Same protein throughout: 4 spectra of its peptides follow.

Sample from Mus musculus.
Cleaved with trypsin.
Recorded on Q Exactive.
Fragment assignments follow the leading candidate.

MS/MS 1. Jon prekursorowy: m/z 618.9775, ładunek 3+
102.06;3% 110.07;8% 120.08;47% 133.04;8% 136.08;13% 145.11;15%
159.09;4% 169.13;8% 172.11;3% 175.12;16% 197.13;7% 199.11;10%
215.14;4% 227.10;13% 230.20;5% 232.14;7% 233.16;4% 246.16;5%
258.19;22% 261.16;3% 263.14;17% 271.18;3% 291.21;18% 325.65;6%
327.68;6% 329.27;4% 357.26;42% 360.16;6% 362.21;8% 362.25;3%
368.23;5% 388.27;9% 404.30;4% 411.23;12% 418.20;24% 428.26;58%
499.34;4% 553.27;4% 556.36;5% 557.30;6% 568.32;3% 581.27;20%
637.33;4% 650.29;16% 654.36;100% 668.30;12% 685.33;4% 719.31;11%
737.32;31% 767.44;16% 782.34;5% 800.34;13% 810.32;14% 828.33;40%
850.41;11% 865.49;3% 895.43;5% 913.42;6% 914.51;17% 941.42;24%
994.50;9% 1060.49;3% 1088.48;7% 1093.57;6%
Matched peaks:
m/z 175.12: y1
m/z 428.26: y4
m/z 557.30: y5
m/z 654.36: y6
m/z 327.68: y6^2+
m/z 767.44: y7
m/z 914.51: y8
m/z 232.14: b1
m/z 418.20: b3
m/z 581.27: b4
m/z 668.30: b5
m/z 828.33: b6
m/z 941.42: b7
m/z 1088.48: b8
m/z 411.23: y4-NH3
m/z 637.33: y6-NH3
m/z 650.29: b5-H2O
m/z 810.32: b6-H2O
m/z 553.27: a4
m/z 800.34: a6
m/z 913.42: a7
m/z 1060.49: a8
m/z 169.13: int PV-CO
m/z 197.13: int PV
m/z 199.11: int PE-CO
m/z 227.10: int PE
m/z 233.16: int IF-CO
m/z 261.16: int IF
m/z 102.06: E immonium
m/z 120.08: F immonium
m/z 133.04: C(cam) immonium
m/z 136.08: Y immonium
m/z 145.11: cleaved tag
ID: [iTRAQ4plex]-SGEYSC[Carbamidomethyl]IFLPEPVGR (very high)

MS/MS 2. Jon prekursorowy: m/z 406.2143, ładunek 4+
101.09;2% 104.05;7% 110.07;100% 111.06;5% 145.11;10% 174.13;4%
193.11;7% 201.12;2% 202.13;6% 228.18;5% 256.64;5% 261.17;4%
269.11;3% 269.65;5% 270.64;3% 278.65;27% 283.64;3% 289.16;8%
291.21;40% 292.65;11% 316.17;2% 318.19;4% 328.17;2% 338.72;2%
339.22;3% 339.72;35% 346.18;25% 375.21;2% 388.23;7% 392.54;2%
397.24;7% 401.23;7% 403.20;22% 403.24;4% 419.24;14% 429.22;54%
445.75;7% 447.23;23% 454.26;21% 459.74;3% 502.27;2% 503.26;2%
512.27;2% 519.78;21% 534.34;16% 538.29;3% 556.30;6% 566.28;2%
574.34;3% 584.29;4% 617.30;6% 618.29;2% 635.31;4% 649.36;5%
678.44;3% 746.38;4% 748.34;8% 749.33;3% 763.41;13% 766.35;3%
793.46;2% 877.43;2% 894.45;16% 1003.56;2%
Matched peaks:
m/z 291.21: y1
m/z 678.44: y3
m/z 339.72: y3^2+
m/z 793.46: y4
m/z 397.24: y4^2+
m/z 454.26: y5^2+
m/z 519.78: y6^2+
m/z 392.54: y7^3+
m/z 202.13: b1
m/z 289.16: b2
m/z 346.18: b3
m/z 447.23: b4
m/z 584.29: b5
m/z 292.65: b5^2+
m/z 388.23: y2-H2O
m/z 445.75: y5-NH3^2+
m/z 328.17: b3-H2O
m/z 429.22: b4-H2O
m/z 566.28: b5-H2O
m/z 283.64: b5-H2O^2+
m/z 174.13: a1
m/z 261.17: a2
m/z 318.19: a3
m/z 419.24: a4
m/z 556.30: a5
m/z 269.11: int HM
m/z 502.27: int NDK[iTRAQ4plex]
m/z 503.26: int DK[iTRAQ4plex]D
m/z 617.30: int NDK[iTRAQ4plex]D
m/z 104.05: M immonium
m/z 110.07: H immonium
m/z 145.11: cleaved tag
ID: [iTRAQ4plex]-GSGTHMNDK[iTRAQ4plex]DK[iTRAQ4plex] (very high)

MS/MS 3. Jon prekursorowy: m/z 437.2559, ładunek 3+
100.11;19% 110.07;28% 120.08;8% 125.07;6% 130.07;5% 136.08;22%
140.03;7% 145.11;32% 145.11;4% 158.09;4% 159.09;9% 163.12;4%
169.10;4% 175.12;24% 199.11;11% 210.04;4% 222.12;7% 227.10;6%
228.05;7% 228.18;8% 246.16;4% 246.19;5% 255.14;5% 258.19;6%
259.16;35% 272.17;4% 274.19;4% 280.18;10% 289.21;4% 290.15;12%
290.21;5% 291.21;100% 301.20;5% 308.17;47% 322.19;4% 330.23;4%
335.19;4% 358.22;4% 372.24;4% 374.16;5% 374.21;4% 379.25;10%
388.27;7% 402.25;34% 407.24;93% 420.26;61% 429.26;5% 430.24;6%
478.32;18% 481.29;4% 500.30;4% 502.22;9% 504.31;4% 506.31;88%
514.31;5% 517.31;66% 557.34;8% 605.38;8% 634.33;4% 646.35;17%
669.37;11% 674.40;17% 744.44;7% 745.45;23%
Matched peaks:
m/z 291.21: y1
m/z 420.26: y2
m/z 517.31: y3
m/z 259.16: y3^2+
m/z 308.17: b1
m/z 407.24: b2
m/z 506.31: b3
m/z 605.38: b4
m/z 274.19: y1-NH3
m/z 402.25: y2-H2O
m/z 674.40: b5-H2O
m/z 280.18: a1
m/z 379.25: a2
m/z 478.32: a3
m/z 199.11: int TP
m/z 227.10: int PE
m/z 136.08: Y immonium
m/z 145.11: cleaved tag
ID: [iTRAQ4plex]-YVVVSTPEK[iTRAQ4plex] (very high)

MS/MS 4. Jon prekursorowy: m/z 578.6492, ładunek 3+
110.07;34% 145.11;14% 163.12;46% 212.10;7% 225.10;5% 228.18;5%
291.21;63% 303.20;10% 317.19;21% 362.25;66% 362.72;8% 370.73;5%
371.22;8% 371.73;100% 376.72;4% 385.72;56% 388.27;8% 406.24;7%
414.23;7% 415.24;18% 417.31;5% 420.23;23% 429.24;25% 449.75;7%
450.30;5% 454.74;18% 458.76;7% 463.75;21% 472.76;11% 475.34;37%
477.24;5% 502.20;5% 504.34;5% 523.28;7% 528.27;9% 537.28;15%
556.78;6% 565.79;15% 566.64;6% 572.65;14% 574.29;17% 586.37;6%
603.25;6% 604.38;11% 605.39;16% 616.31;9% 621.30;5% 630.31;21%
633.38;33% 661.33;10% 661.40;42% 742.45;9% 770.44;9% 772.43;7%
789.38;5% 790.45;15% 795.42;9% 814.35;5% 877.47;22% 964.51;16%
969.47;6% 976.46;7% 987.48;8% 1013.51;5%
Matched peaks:
m/z 291.21: y1
m/z 362.25: y2
m/z 475.34: y3
m/z 604.38: y4
m/z 661.40: y5
m/z 790.45: y6
m/z 877.47: y7
m/z 964.51: y8
m/z 417.31: b1
m/z 504.34: b2
m/z 633.38: b3
m/z 317.19: b3^2+
m/z 770.44: b4
m/z 385.72: b4^2+
m/z 429.24: b5^2+
m/z 472.76: b6^2+
m/z 537.28: b7^2+
m/z 565.79: b8^2+
m/z 630.31: b9^2+
m/z 586.37: y4-H2O
m/z 772.43: y6-H2O
m/z 376.72: b4-H2O^2+
m/z 420.23: b5-H2O^2+
m/z 463.75: b6-H2O^2+
m/z 528.27: b7-H2O^2+
m/z 556.78: b8-H2O^2+
m/z 621.30: b9-H2O^2+
m/z 605.39: a3
m/z 742.45: a4
m/z 572.65: precursor-H2O^3+
m/z 225.10: int HS
m/z 110.07: H immonium
m/z 145.11: cleaved tag
ID: [iTRAQ4plex]-K[iTRAQ4plex]SEHSSEGELAK[iTRAQ4plex] (very high)

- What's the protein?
  Basigin (Bsg, P18572).

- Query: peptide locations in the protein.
  SGEYSCIFLPEPVGR (198-212), KSEHSSEGELAK (228-239), YVVVSTPEK (278-286), GSGTHMNDKDK (371-381).

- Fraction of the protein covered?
  Residues covered: 47; residues in the protein: 389; coverage: 12%.